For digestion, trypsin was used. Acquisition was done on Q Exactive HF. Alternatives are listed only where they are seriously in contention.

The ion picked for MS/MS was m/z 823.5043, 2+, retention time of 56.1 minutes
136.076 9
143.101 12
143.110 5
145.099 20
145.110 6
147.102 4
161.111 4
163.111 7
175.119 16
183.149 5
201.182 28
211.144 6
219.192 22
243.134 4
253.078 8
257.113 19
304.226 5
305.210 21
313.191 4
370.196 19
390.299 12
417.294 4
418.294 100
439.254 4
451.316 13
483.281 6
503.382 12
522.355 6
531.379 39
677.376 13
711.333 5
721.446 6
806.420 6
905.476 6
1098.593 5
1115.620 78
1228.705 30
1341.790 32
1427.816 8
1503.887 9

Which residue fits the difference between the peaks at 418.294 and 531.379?
A difference of 113.085 is observed; it matches leucine or isoleucine (L/I), residue mass 113.084.

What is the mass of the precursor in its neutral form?
By the relation M = (m/z − 1.00728) × 2, M is 1644.994 Da.

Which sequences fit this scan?
  (itraq8)-LLPLVEFNLQR 99%

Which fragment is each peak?
175.119 -> y(1) | 183.149 -> LP-CO internal | 211.144 -> LP internal | 305.210 -> whole tag | 390.299 -> a(1) | 418.294 -> b(1) | 439.254 -> PLVE internal | 503.382 -> a(2) | 531.379 -> b(2) | 677.376 -> y(5) | 806.420 -> y(6) | 905.476 -> y(7) | 1098.593 -> y(9)-NH3 | 1115.620 -> y(9) | 1228.705 -> y(10)

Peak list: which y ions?
y1, y5, y6, y7, y9 and y10.

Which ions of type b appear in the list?
b1 and b2.

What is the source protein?
Putative integrin alpha-PS4-like isoform X1 (C7M84_016968, A0A3R7PFT0), residues 340 to 350.